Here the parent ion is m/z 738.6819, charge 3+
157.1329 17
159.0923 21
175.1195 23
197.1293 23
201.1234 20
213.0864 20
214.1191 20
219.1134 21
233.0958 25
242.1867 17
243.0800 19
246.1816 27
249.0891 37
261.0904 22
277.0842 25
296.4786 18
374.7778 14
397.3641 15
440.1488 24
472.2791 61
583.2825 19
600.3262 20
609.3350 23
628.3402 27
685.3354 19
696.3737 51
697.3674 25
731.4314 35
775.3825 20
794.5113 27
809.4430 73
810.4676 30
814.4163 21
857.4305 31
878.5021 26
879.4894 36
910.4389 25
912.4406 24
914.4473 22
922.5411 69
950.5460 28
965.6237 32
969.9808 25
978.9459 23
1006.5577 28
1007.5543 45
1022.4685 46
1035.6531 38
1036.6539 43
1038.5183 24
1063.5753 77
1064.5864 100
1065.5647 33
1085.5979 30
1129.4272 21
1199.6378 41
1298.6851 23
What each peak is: 246.1816 is y2, 472.2791 is y4, 609.3350 is y5, 696.3737 is y6, 809.4430 is y7, 922.5411 is y8, 1085.5979 is y9, 1199.6378 is y10, 600.3262 is y10^2, 1298.6851 is y11, 814.4163 is y14^2, 277.0842 is b2, 440.1488 is b3, 213.0864 is b2-CH4SO, 249.0891 is a2
Sequences that fit:
1. M(ox)EYFEEAVNYLLSHPEVK (99%)
Chemical formula: C101H148N22O32S
Matched intensity: 31%
Bond coverage: 12 of 17
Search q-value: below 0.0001
Order not shown by the fragments: M1-E2, E5-A7, P15-E16, V17-K18
Probable co-eluting peptide: IKPTALIGVAAIGGAFTEQILK [z=3] - 242.1867 is b2, 731.4314 is y6, 794.5113 is b8, 878.5021 is y7, 1006.5577 is y9, 1035.6531 is b11, 1063.5753 is y10

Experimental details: Sample from Cricetulus griseus. Digested with trypsin. Instrument used: Orbitrap Eclipse. Fragmentation used: HCD.